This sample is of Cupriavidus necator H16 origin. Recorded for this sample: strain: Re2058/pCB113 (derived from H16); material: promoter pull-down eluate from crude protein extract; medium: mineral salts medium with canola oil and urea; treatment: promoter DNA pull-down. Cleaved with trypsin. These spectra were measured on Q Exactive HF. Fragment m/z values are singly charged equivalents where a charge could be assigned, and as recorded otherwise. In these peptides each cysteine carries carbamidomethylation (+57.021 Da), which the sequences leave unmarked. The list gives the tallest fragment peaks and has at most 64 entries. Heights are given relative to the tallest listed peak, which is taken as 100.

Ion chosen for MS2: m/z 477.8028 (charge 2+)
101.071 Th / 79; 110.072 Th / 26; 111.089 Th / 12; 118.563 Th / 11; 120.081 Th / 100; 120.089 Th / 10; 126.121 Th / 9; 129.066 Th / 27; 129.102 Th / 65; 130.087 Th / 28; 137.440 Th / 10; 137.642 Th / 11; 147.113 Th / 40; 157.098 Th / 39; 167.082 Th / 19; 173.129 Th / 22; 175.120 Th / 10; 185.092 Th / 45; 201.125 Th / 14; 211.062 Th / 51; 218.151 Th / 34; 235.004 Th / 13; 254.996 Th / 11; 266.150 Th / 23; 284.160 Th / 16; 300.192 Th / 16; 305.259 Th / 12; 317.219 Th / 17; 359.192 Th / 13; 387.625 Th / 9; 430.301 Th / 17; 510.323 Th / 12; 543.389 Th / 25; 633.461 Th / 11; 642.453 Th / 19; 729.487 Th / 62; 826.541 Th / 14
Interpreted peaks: {"147.113": "y1", "218.151": "y2", "317.219": "y3", "430.301": "y4", "543.389": "y5", "642.453": "y6", "729.487": "y7", "826.541": "y8", "129.066": "b2", "129.102": "y1-18", "130.087": "y1-17", "201.125": "y2-17", "300.192": "y3-17", "101.071": "a2", "157.098": "int PS-28", "167.082": "int PS-18", "185.092": "int PS", "266.150": "int PSV-18", "284.160": "int PSV"}
Best match: GAPSVLLVAK
Match confidence: 0.99
Also possible: n/a
PTMs: none
Formula: C44H79N11O12
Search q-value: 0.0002